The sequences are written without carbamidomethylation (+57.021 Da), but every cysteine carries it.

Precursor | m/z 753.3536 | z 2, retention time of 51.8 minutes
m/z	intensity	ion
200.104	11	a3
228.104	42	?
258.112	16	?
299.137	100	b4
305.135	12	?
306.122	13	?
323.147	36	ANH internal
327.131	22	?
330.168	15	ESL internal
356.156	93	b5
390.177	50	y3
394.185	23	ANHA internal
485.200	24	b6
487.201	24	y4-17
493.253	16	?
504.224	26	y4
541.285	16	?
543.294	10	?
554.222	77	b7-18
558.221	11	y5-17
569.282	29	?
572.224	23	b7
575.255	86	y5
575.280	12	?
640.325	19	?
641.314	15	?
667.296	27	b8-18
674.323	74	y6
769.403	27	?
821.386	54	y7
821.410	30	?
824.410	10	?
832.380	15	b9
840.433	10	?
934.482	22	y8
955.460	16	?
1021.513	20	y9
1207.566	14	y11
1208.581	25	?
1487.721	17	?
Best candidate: (fo)-GAAAGESLFVANHAY (prob. 0.75)

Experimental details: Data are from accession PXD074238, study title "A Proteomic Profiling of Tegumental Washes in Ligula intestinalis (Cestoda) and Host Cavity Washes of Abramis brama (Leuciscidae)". Sample conditions: extract: PBS wash with protease inhibitors. Digested with trypsin. For these measurements the instrument was timsTOF Pro.